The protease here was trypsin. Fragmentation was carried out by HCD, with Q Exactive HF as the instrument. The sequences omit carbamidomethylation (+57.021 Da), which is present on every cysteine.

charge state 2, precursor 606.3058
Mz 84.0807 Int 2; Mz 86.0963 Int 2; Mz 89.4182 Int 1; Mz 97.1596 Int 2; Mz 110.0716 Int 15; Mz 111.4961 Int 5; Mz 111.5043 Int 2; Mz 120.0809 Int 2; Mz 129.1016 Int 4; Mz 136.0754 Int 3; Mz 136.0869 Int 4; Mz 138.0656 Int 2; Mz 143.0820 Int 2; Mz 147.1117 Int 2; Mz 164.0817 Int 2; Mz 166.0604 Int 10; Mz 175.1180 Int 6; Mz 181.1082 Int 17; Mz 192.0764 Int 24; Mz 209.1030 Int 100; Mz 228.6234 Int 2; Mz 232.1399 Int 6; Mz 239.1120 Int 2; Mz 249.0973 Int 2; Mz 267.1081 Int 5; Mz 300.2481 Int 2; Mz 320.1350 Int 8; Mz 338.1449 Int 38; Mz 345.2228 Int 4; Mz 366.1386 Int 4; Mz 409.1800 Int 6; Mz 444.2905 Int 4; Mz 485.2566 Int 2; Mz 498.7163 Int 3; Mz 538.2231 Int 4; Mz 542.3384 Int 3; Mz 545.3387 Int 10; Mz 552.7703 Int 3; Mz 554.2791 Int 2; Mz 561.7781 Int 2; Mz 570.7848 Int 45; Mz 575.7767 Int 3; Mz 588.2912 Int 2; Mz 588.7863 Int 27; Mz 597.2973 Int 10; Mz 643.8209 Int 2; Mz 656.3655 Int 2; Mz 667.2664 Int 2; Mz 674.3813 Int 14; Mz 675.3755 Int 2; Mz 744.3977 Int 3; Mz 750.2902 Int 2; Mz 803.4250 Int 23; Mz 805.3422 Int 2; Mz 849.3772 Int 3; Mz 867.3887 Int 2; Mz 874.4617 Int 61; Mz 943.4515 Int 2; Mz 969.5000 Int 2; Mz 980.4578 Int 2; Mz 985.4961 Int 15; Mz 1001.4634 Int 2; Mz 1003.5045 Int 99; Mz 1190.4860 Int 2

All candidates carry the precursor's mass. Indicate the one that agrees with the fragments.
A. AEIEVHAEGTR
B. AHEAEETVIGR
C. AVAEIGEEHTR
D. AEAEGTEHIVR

Option B. Matching the b and y ions to the spectrum gives 2 for A, 17 for B, 2 for C and 2 for D.

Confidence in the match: 99%
Assignments: 86.10 = immonium L/I, 110.07 = immonium H, 175.12 = y_1, 181.11 = a_2, 209.10 = b_2, 232.14 = y_2, 239.11 = int HE-CO, 249.10 = int HE-H2O, 267.11 = int HE, 320.14 = b_3-H2O, 338.14 = b_3, 345.22 = y_3, 409.18 = b_4, 444.29 = y_4, 538.22 = b_5, 545.34 = y_5, 561.78 = y_10-H2O 2+, 570.78 = y_10 2+, 597.30 = precursor-H2O 2+, 656.37 = y_6-H2O, 667.27 = b_6, 674.38 = y_6, 803.43 = y_7, 849.38 = b_8-H2O, 867.39 = b_8, 874.46 = y_8, 980.46 = b_9, 985.50 = y_9-H2O, 1003.50 = y_9